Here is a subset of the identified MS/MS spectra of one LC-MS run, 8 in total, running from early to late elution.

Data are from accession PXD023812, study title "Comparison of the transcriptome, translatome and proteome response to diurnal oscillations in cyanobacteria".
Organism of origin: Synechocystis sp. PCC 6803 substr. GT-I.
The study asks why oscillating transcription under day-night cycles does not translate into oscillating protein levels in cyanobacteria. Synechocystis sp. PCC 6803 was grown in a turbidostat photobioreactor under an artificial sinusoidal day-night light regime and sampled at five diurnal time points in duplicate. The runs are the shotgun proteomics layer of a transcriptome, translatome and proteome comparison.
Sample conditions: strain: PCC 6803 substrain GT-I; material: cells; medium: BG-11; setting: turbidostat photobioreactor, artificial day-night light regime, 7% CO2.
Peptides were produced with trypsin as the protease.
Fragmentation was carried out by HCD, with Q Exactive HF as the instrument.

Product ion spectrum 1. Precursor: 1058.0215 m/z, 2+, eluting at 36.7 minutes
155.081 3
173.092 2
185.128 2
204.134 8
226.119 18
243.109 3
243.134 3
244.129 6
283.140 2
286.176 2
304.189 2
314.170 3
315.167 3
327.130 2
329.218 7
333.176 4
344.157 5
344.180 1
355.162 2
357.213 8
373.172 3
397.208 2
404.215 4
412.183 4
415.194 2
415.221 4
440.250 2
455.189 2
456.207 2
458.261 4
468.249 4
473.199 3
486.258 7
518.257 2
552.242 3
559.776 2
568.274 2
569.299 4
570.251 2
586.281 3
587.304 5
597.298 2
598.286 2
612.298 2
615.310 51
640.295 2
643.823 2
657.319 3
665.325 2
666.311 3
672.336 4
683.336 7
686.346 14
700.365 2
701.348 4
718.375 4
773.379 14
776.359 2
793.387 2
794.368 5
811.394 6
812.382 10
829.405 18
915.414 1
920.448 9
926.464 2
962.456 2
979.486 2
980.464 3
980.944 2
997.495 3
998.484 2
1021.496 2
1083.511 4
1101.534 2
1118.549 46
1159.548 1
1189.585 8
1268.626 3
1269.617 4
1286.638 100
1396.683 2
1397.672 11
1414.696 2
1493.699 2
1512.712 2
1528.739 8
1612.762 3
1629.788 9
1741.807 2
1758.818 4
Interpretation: ATALETNQPAPTFSAPNAEGK
Chance of being right: 99%
Close rivals: nothing close
Marked peaks:
m/z 1286.638: y13
m/z 615.310: y6
m/z 1118.549: y11
m/z 226.119: b3-H2O
m/z 829.405: b8
m/z 773.379: y8
m/z 686.346: y7
m/z 1397.672: y14-NH3
m/z 812.382: b8-NH3
m/z 1629.788: y16
m/z 920.448: y9
m/z 1189.585: y12
m/z 1528.739: y15
m/z 204.134: y2
m/z 357.213: b4
m/z 486.258: b5
m/z 683.336: b7-H2O
m/z 329.218: a4
m/z 244.129: b3
m/z 811.394: b8-H2O
m/z 344.157: internal-TNQ
m/z 587.304: b6
m/z 333.176: y3
m/z 1269.617: y13-NH3
m/z 468.249: b5-H2O
m/z 701.348: b7
m/z 458.261: a5
m/z 404.215: y4
m/z 412.183: internal-PNAE
m/z 1758.818: y17
m/z 415.221: internal-TALE
m/z 997.495: b10
m/z 315.167: y3-H2O
m/z 1268.626: y13-H2O
m/z 155.081: b2-H2O
m/z 314.170: internal-ALE
m/z 243.134: internal-LE
m/z 473.199: internal-ETNQ
m/z 243.109: internal-NQ
m/z 1612.762: y16-NH3
m/z 980.464: b10-NH3
m/z 1396.683: y14-H2O
m/z 185.128: internal-AL
m/z 979.486: b10-H2O
m/z 559.776: y11²⁺
m/z 597.298: y6-H2O
m/z 598.286: y6-NH3
m/z 1021.496: y10
m/z 1414.696: y14
m/z 926.464: b9
m/z 173.092: b2
m/z 1741.807: y17-NH3
m/z 283.140: internal-APN
m/z 286.176: internal-TAL
m/z 643.823: y13²⁺
m/z 518.257: y5
m/z 344.180: internal-LET

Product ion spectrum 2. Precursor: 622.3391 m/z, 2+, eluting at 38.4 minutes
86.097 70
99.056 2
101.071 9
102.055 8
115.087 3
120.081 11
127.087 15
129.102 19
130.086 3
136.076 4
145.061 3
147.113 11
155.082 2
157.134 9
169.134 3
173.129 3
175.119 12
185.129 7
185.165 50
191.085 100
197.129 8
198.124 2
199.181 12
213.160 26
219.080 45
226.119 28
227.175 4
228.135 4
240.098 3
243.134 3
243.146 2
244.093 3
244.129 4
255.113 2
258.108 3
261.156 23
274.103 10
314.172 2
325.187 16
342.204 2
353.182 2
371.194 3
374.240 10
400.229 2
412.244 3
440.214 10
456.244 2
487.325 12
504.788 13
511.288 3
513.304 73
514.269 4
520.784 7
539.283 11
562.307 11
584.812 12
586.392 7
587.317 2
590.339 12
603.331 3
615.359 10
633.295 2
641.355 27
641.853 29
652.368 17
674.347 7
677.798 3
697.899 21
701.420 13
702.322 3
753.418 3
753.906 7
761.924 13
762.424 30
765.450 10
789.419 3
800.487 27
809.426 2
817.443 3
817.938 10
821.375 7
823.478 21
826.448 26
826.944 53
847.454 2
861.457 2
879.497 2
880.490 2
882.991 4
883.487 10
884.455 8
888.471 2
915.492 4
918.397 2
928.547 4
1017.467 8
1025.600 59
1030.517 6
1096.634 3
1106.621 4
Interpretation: M[Oxidation]APQVDVLINK
Chance of being right: 99%
Close rivals: nothing close
Marked peaks:
m/z 191.085: a2
m/z 513.304: y9²⁺
m/z 86.097: imm L/I
m/z 1025.600: y9
m/z 219.080: b2
m/z 800.487: y7
m/z 261.156: y2
m/z 129.102: y1-H2O
m/z 652.368: internal-PQVDVL
m/z 325.187: internal-PQV
m/z 701.420: y6
m/z 504.788: y9-NH3²⁺
m/z 487.325: y4
m/z 590.339: precursor-CH4SO²⁺
m/z 539.283: internal-PQVDV
m/z 147.113: y1
m/z 374.240: y3
m/z 440.214: internal-PQVD
m/z 101.071: imm Q
m/z 586.392: y5
m/z 244.129: y2-NH3
m/z 928.547: y8
m/z 130.086: y1-NH3
m/z 1096.634: y10
m/z 155.082: b2-CH4SO
m/z 314.172: internal-VDV
m/z 243.146: y2-H2O

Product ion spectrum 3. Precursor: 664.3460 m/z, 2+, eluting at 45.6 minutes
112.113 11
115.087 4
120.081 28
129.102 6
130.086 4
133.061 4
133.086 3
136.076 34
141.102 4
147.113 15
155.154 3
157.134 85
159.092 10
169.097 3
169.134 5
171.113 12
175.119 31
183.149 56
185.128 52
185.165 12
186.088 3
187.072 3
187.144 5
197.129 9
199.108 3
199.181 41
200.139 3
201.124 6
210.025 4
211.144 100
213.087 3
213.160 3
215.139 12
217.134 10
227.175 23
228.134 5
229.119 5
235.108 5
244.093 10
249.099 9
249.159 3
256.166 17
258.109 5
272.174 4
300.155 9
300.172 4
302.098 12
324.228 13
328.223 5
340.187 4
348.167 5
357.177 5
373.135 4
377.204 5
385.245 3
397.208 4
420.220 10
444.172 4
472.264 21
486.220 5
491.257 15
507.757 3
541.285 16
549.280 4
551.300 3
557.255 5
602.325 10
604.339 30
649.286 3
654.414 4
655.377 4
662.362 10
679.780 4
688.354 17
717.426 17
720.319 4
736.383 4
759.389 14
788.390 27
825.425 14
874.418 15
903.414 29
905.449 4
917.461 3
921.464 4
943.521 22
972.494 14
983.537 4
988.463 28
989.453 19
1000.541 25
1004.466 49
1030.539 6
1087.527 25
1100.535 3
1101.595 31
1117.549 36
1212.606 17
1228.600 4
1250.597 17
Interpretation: INQFYLYNPR
Chance of being right: 90%
Close rivals: nothing close
Marked peaks:
m/z 136.076: imm Y
m/z 175.119: y1
m/z 120.081: imm F
m/z 825.425: y6
m/z 972.494: y7
m/z 662.362: y5
m/z 228.134: b2
m/z 272.174: y2
m/z 549.280: y4
m/z 200.139: a2
Probable second peptide in the scan: LLTGPEILAGSTR, charge 2, m/z 664.38; its peaks: b2 227.175, b3 328.223, b4 385.245, y4 420.220, y5 491.257, y6 604.339, y7 717.426, y9 943.521, y10 1000.541, y11 1101.595

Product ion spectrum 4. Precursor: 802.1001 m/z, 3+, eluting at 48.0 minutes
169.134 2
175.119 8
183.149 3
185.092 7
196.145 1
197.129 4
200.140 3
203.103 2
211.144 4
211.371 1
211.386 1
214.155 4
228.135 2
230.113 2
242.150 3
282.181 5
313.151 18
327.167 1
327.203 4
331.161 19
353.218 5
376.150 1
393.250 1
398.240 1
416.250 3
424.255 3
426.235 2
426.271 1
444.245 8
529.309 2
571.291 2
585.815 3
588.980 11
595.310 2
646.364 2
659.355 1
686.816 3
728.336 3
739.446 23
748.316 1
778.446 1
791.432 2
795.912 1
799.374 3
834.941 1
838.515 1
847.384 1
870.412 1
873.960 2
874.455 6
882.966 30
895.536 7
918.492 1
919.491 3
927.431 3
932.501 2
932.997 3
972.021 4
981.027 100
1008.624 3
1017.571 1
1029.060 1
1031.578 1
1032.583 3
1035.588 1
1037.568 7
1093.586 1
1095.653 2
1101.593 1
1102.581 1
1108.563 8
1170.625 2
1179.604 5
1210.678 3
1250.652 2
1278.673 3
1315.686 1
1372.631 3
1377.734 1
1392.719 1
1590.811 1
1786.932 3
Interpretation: TTQIPVPPVVSDQALPDRISDR
Chance of being right: 90%
Close rivals: nothing close
Marked peaks:
m/z 981.027: y18²⁺
m/z 882.966: y16²⁺
m/z 331.161: b3
m/z 313.151: b3-H2O
m/z 444.245: b4
m/z 175.119: y1
m/z 185.092: b2-H2O
m/z 1037.568: y19²⁺
m/z 874.455: y16-NH3²⁺
m/z 282.181: internal-ALP
m/z 214.155: internal-QI-CO
m/z 972.021: y18-H2O²⁺
m/z 211.144: internal-IP
m/z 197.129: internal-PV
m/z 416.250: a4
m/z 585.815: y10²⁺
m/z 242.150: internal-QI
m/z 183.149: internal-IP-CO
m/z 932.997: y17²⁺ iso1
m/z 1170.625: y10
m/z 595.310: internal-PPVVSD
m/z 203.103: b2
m/z 873.960: y16-H2O²⁺
m/z 646.364: y5
m/z 169.134: internal-PV-CO
m/z 932.501: y17²⁺
m/z 230.113: internal-TQ
m/z 426.235: b4-H2O
m/z 1101.593: y20²⁺
m/z 393.250: internal-VPPV
m/z 1029.060: y19-NH3²⁺

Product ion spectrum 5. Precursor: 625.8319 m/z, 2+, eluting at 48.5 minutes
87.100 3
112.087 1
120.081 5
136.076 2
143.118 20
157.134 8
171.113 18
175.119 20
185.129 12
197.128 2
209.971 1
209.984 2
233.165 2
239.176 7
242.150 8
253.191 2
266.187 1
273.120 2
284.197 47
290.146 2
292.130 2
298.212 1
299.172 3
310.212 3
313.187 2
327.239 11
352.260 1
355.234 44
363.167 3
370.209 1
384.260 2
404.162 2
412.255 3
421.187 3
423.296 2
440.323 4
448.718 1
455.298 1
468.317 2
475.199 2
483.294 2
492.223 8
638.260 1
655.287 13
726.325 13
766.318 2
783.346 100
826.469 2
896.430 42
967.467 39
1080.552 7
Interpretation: GIIAIGAYAMDR
Chance of being right: 99%
Close rivals: nothing close
Marked peaks:
m/z 783.346: y7
m/z 284.197: b3
m/z 355.234: b4
m/z 896.430: y8
m/z 967.467: y9
m/z 175.119: y1
m/z 143.118: a2
m/z 171.113: b2
m/z 726.325: y6
m/z 655.287: y5
m/z 185.129: internal-IA
m/z 327.239: a4
m/z 157.134: internal-IA-CO
m/z 242.150: internal-AIG
m/z 492.223: y4
m/z 1080.552: y10
m/z 440.323: a5
m/z 421.187: y3
m/z 363.167: internal-GAYA
m/z 468.317: b5
m/z 766.318: y7-NH3
m/z 290.146: y2
m/z 313.187: internal-AIGA
m/z 404.162: y3-NH3
m/z 475.199: y4-NH3
m/z 292.130: internal-GAY
m/z 273.120: y2-NH3
m/z 136.076: imm Y
m/z 112.087: imm R-NH3
m/z 298.212: internal-IIA
m/z 448.718: y8²⁺
m/z 638.260: y5-NH3
m/z 266.187: b3-H2O

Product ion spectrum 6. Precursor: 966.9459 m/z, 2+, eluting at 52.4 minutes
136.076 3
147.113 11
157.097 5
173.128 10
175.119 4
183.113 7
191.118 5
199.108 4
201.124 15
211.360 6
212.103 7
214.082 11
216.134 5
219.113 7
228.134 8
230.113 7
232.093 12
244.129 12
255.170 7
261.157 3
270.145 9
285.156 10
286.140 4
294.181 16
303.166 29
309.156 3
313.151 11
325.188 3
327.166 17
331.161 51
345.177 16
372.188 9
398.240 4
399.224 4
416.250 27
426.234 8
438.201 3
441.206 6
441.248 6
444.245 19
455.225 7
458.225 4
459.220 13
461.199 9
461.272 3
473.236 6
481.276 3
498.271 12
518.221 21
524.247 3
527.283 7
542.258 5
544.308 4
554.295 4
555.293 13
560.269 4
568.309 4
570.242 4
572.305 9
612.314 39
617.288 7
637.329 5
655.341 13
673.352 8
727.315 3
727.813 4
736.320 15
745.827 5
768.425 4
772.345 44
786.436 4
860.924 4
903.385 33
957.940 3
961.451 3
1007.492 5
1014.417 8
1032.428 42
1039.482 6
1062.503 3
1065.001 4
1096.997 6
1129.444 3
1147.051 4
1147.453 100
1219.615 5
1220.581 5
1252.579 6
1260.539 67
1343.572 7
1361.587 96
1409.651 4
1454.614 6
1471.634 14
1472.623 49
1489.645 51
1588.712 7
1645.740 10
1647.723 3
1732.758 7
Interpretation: ISSGVQTLDEMC[Carbamidomethyl]GGGFFK
Chance of being right: 99%
Close rivals: nothing close
Marked peaks:
m/z 1147.453: y10
m/z 1361.587: y12
m/z 1260.539: y11
m/z 1489.645: y13
m/z 331.161: internal-SSGV
m/z 1472.623: y13-NH3
m/z 772.345: y7
m/z 1032.428: y9
m/z 612.314: y6
m/z 903.385: y8
m/z 416.250: a5
m/z 444.245: b5
m/z 327.166: b4-H2O
m/z 294.181: y2
m/z 345.177: b4
m/z 736.320: y13-H2O²⁺
m/z 201.124: b2
m/z 1471.634: y13-H2O
m/z 655.341: b7-H2O
m/z 555.293: y5
m/z 498.271: y4
m/z 244.129: internal-SGV
m/z 232.093: internal-SSG
m/z 214.082: internal-SSG-H2O
m/z 147.113: y1
m/z 173.128: a2
m/z 285.156: internal-GVQ
m/z 1645.740: y15
m/z 572.305: b6
m/z 270.145: b3-H2O
m/z 372.188: internal-SGVQ
m/z 426.234: b5-H2O
m/z 228.134: internal-VQ
m/z 673.352: b7
m/z 1014.417: y9-H2O
m/z 1588.712: y14
m/z 230.113: internal-QT
m/z 1343.572: y12-H2O
m/z 212.103: internal-QT-H2O
m/z 1732.758: y16
m/z 183.113: b2-H2O
m/z 441.248: y3
m/z 157.097: internal-GV
m/z 768.425: b8-H2O
m/z 786.436: b8
m/z 554.295: b6-H2O
m/z 544.308: a6
m/z 458.225: internal-QTLD
m/z 1129.444: y10-H2O
m/z 957.940: precursor-H2O²⁺

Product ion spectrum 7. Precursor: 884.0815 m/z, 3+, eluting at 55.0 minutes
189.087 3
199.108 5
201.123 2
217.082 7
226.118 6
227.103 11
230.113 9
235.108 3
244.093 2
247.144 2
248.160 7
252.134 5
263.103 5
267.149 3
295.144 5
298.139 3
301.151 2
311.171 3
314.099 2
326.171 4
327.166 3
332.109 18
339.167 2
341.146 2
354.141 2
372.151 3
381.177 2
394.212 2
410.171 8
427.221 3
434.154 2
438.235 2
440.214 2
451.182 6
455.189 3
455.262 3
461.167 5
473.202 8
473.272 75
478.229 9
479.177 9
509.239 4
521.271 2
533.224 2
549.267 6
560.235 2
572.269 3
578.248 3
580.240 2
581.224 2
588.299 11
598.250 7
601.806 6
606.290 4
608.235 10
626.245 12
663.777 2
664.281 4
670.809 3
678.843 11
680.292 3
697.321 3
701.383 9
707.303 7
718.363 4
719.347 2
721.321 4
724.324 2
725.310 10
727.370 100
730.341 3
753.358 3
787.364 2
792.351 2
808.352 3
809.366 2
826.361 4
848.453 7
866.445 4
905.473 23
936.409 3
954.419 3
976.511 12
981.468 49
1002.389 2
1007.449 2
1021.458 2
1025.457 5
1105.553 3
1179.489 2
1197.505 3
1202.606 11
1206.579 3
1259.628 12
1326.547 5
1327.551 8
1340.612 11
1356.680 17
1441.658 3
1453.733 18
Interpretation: SEDFFVTQAGDPPGPEAGFIDPQTK
Chance of being right: 99%
Close rivals: nothing close
Marked peaks:
m/z 727.370: y14²⁺
m/z 473.272: y4
m/z 905.473: y8
m/z 1453.733: y14
m/z 332.109: b3
m/z 1356.680: y13
m/z 626.245: b5
m/z 1259.628: y12
m/z 976.511: y9
m/z 1202.606: y11
m/z 227.103: internal-PE
m/z 588.299: y5
m/z 678.843: y13²⁺
m/z 608.235: b5-H2O
m/z 725.310: b6
m/z 230.113: internal-TQ
m/z 479.177: b4
m/z 478.229: internal-PPGPE
m/z 701.383: y6
m/z 410.171: internal-DFF
m/z 248.160: y2
m/z 707.303: b6-H2O
m/z 217.082: b2
m/z 848.453: y7
m/z 598.250: a5
m/z 601.806: y11²⁺
m/z 549.267: internal-PPGPEA
m/z 451.182: a4
m/z 226.118: internal-PQ
m/z 461.167: b4-H2O
m/z 252.134: internal-PPG
m/z 1025.457: b9
m/z 295.144: internal-FF
m/z 199.108: internal-PE-CO
m/z 263.103: internal-DF
m/z 509.239: internal-DFFV
m/z 826.361: b7
m/z 326.171: internal-IDP
m/z 718.363: y14-H2O²⁺
m/z 1197.505: b11
m/z 235.108: internal-DF-CO
m/z 697.321: a6
m/z 455.262: y4-H2O
m/z 372.151: internal-QAGD
m/z 298.139: internal-PEA
m/z 954.419: b8
m/z 189.087: a2
m/z 808.352: b7-H2O
m/z 327.166: internal-PQT
m/z 1105.553: y10
m/z 936.409: b8-H2O
m/z 267.149: internal-FF-CO
m/z 301.151: internal-TQA
m/z 1007.449: b9-H2O
m/z 341.146: internal-DPQ
m/z 394.212: internal-FFV
m/z 314.099: b3-H2O
m/z 247.144: internal-FV
m/z 1179.489: b11-H2O
m/z 381.177: internal-PGPE
m/z 244.093: internal-AGD
m/z 201.123: internal-VT

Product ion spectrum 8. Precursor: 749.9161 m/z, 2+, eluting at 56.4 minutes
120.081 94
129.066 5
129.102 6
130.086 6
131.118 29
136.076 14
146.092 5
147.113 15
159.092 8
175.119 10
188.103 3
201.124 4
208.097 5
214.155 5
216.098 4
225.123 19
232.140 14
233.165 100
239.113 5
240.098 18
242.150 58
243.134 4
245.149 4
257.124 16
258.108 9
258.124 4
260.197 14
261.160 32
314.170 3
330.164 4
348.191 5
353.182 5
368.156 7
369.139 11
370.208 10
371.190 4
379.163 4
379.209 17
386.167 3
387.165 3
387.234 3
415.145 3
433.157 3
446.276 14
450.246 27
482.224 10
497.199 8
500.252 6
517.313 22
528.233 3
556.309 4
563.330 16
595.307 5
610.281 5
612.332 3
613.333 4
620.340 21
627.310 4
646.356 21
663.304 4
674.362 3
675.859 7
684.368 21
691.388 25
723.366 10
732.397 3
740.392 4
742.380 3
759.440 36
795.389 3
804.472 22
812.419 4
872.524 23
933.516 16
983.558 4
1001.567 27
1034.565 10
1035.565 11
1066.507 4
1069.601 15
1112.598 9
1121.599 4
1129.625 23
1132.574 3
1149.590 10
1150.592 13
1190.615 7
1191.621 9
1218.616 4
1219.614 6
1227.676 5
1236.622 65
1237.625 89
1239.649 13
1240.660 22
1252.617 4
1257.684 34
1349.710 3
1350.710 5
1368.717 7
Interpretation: IQQQEILEAWLK
Chance of being right: 99%
Close rivals: nothing close
Marked peaks:
m/z 242.150: b2
m/z 759.440: y6
m/z 1257.684: y10
m/z 1001.567: y8
m/z 872.524: y7
m/z 1129.625: y9
m/z 517.313: y4
m/z 1240.660: y10-NH3
m/z 620.340: y10-H2O²⁺
m/z 684.368: y11-H2O²⁺
m/z 646.356: y5
m/z 225.123: b2-NH3
m/z 147.113: y1
m/z 260.197: y2
m/z 446.276: y3
m/z 370.208: b3
m/z 723.366: b6-NH3
m/z 1112.598: y9-NH3
m/z 159.092: imm W
m/z 368.156: internal-QQE-H2O
m/z 1368.717: y11-NH3
m/z 130.086: y1-NH3
m/z 129.102: y1-H2O
m/z 500.252: internal-LEAW
m/z 214.155: a2
m/z 353.182: b3-NH3
m/z 610.281: b5-NH3
m/z 556.309: y9-H2O²⁺
m/z 371.190: internal-QEI
m/z 627.310: b5
m/z 983.558: y8-H2O
m/z 740.392: b6
m/z 387.165: internal-EAW
m/z 386.167: internal-QQE
m/z 314.170: internal-LEA